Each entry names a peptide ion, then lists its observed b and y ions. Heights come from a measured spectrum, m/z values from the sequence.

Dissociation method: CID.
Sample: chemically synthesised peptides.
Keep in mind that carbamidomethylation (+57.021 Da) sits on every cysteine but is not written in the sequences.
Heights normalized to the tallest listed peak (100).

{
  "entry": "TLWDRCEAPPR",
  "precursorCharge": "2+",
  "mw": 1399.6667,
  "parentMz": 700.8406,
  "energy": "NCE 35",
  "MZ": [215.139,272.172,285.156,365.171,369.224,401.218,440.262,443.222,481.213,500.735,516.245,565.258,569.304,593.775,613.785,650.317,672.346,729.335,832.377,885.436,961.420,1000.463,1032.457,1129.510,1186.542,1226.562],
  "relInt": [1,12,1,1,22,2,88,100,1,5,2,1,7,7,2,3,27,14,3,1,77,1,43,5,1,4],
  "ion": ["b2","y2","y5^2","y6^2","y3","b3","y4","y7^2","b7^2","y8^2","b4","b9^2","y5","y9^2","b10^2","y10^2","b5","y6","b6","y7","b7","y8","b8","b9","y9","b10"]
}

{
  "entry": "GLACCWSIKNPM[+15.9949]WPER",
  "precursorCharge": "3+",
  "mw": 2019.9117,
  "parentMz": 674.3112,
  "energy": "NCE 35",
  "MZ": [201.111,242.150,304.162,401.214,402.181,416.195,473.216,537.263,538.754,562.211,587.294,593.805,595.776,637.322,644.302,730.361,748.291,810.377,810.860,831.382,835.323,859.386,923.907,925.910,945.425,948.407,982.452,1073.520,1076.502,1186.604,1190.545],
  "relInt": [5,8,6,33,15,77,20,42,23,17,62,25,41,82,55,30,22,64,64,70,13,6,11,100,30,26,2,9,7,3,12],
  "ion": ["y3^2","b3","y2","y3","b4","y6^2","y7^2","y8^2","b9^2","b5","y4","y9^2","b10^2","y10^2","b11^2","y11^2","b6","y12^2","b13^2","y6","b7","b14^2","b15^2","y14^2","y7","b8","y15^2","y8","b9","y9","b10"]
}

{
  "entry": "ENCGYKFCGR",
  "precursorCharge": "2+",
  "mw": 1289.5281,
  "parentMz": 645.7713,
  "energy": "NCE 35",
  "MZ": [232.140,244.093,334.171,392.171,404.123,444.213,461.145,524.229,530.205,539.240,581.250,624.208,667.334,752.303,830.398,887.419,899.372,1047.450,1059.402,1116.424,1161.493],
  "relInt": [8,4,2,32,8,11,30,70,5,88,100,25,54,4,21,43,9,15,5,5,7],
  "ion": ["y2","b2","y5^2","y3","b3","y7^2","b4","y8^2","b8^2","y4","y9^2","b5","y5","b6","y6","y7","b7","y8","b8","b9","y9"]
}

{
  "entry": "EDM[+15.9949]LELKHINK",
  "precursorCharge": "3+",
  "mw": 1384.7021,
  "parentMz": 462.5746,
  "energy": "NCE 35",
  "MZ": [147.113,187.624,245.077,256.153,261.156,320.200,374.240,376.742,392.112,438.213,441.264,497.806,505.196,506.742,511.299,563.284,571.324,620.306,628.837,634.239,639.394,747.323,752.478,875.418,881.520,994.604],
  "relInt": [5,1,2,20,7,17,100,67,2,3,72,77,1,3,24,3,23,83,44,12,2,1,1,1,1,1],
  "ion": ["y1","y3^2","b2","y4^2","y2","y5^2","y3","y6^2","b3","b7^2","y7^2","y8^2","b4","b8^2","y4","b9^2","y9^2","b10^2","y10^2","b5","y5","b6","y6","b7","y7","y8"]
}

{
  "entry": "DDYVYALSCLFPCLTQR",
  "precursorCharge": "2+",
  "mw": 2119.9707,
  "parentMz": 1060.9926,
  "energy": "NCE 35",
  "MZ": [303.178,394.124,404.225,493.193,517.309,597.792,656.256,677.340,727.293,733.368,774.393,840.377,864.434,921.461,927.409,1034.545,1087.440,1194.576,1200.524,1281.608,1347.593,1394.692,1444.645,1465.729,1604.676,1628.792,1717.760,1818.808,1890.924,1946.866],
  "relInt": [1,1,5,2,2,1,2,2,5,1,100,5,3,30,11,10,2,8,13,12,49,6,2,4,3,3,4,2,1,3],
  "ion": ["y2","b3","y3","b4","y4","y9^2","b5","y5","b6","y12^2","y6","b7","y14^2","y7","b8","y8","b9","y9","b10","y10","b11","y11","b12","y12","b13","y13","b14","b15","y15","b16"]
}

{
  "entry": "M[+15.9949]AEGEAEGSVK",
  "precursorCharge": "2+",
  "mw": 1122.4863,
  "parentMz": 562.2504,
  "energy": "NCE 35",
  "MZ": [219.080,246.181,333.213,348.122,360.182,390.235,405.144,519.277,534.186,590.314,605.224,719.357,734.266,776.378,791.288,878.320,905.421,976.458,977.388],
  "relInt": [28,5,3,47,4,23,4,24,17,31,5,15,10,100,2,4,55,9,10],
  "ion": ["b2","y2","y3","b3","y7^2","y4","b4","y5","b5","y6","b6","y7","b7","y8","b8","b9","y9","y10","b10"]
}

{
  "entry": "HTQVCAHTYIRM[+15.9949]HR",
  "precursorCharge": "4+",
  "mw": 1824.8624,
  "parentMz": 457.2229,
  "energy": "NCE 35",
  "MZ": [175.119,184.090,230.110,233.624,239.114,243.471,308.161,312.178,312.477,313.639,331.508,349.158,364.703,367.172,377.194,400.873,404.526,417.687,446.235,459.213,466.241,487.240,496.758,529.926,549.743,551.258,563.608,565.288,600.806,606.285,615.314,626.271,680.822,697.309,728.398,730.356,757.853,794.385,834.368,844.909,992.509],
  "relInt": [56,1,13,6,24,2,1,4,4,3,4,13,5,14,33,15,11,34,65,3,32,26,78,66,10,81,100,91,88,7,2,14,95,16,1,62,7,2,1,1,1],
  "ion": ["y1","b3^2","y3^2","b4^2","b2","y5^3","y4^2","y2","b8^3","b5^2","y7^3","b6^2","y5^2","b3","y8^3","y9^3","b10^3","b7^2","y6^2","y3","b4","y11^3","y7^2","y12^3","b9^2","b13^3","y13^3","y8^2","y9^2","b10^2","y4","b5","y10^2","b6","y5","y11^2","b12^2","y12^2","b7","y13^2","y7"]
}

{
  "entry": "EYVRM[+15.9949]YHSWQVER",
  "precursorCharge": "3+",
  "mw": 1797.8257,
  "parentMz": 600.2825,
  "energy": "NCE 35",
  "MZ": [175.119,202.119,266.148,293.113,304.162,348.163,359.188,392.182,402.704,403.230,429.694,471.233,498.224,531.289,541.740,548.283,626.282,634.779,695.318,698.809,704.333,717.368,748.343,753.867,804.400,812.864,858.381,941.459,995.440,1082.472,1104.522,1268.552],
  "relInt": [6,1,1,3,3,2,2,1,4,14,1,10,24,34,19,4,6,5,7,11,8,47,10,11,100,25,11,6,6,1,1,1],
  "ion": ["y1","y3^2","y4^2","b2","y2","b5^2","y5^2","b3","y6^2","y3","b6^2","y7^2","b7^2","y4","b8^2","b4","y9^2","b9^2","b5","b10^2","y10^2","y5","b11^2","y11^2","y6","b12^2","b6","y7","b7","b8","y8","b9"]
}

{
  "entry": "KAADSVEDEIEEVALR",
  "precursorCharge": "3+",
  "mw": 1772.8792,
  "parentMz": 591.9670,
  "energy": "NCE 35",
  "MZ": [175.119,200.139,229.658,237.121,271.176,286.656,288.203,294.179,351.177,358.701,359.240,386.203,408.690,415.243,458.309,473.212,473.235,479.764,529.754,537.277,572.304,587.351,601.799,658.796,694.849,701.346,708.330,716.394,743.849,752.362,800.391,816.373,823.399,829.478,945.416,958.520,1058.500,1073.547,1187.543,1202.590,1316.585,1486.691],
  "relInt": [10,1,2,1,2,1,45,1,1,9,67,4,3,16,49,20,20,2,38,5,13,22,1,33,6,14,83,96,100,2,42,4,43,12,44,1,16,1,3,1,1,1],
  "ion": ["y1","b2","y4^2","b5^2","b3","b6^2","y2","y5^2","b7^2","y6^2","y3","b4","b8^2","y7^2","y4","b9^2","b5","y8^2","b10^2","y9^2","b6","y5","y10^2","b12^2","y12^2","b7","b13^2","y6","b14^2","y13^2","b15^2","b8","y15^2","y7","b9","y8","b10","y9","b11","y10","b12","b14"]
}